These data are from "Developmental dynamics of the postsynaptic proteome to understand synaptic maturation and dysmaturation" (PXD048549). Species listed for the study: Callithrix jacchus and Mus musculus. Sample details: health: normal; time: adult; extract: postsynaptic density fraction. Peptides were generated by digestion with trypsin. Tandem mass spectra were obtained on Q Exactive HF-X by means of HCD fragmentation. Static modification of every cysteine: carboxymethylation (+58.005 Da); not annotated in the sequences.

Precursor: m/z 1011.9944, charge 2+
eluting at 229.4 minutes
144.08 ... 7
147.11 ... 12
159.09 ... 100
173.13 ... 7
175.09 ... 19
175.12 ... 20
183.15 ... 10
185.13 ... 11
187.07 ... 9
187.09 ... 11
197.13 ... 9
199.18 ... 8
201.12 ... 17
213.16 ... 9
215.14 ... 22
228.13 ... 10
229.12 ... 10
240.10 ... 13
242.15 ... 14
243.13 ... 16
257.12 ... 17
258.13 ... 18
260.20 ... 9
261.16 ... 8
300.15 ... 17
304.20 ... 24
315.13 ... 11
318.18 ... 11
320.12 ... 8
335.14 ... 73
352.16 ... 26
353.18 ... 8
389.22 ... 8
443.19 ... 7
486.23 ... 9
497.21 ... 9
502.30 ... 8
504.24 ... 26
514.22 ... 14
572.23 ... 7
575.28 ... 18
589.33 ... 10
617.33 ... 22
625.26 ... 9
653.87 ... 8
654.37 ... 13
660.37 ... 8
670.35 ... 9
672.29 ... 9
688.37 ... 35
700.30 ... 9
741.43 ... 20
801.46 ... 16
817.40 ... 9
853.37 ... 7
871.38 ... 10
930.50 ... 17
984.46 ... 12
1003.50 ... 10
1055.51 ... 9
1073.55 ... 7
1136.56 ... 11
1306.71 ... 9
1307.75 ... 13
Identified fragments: 352.16 [y2 +WF], 185.13 [b2 +LA], 300.15 [b3 +D], 504.24 [b5 +FG], 617.33 [b6 +L], 688.37 [b7 +A], 801.46 [b8 +I], 930.50 [b9 +E], 486.23 [b5-18], 670.35 [b7-18], 589.33 [a6], 660.37 [a7], 1003.50 [parent-17^2], 242.15 [int. GLA], 315.13 [int. GEQ], 318.18 [int. FGL], 320.12 [int. DFG], 389.22 [int. FGLA], 443.19 [int. GEQQ], 159.09 [imm. W]
Match: LADFGLAIEVEGEQQAWF
Assignment confidence: 0.90
Modified residues: none | Chemical formula: C94H135N21O29 | Mass error: +0.4 ppm | Explained intensity: 39% | Cleavages seen: 8 of 17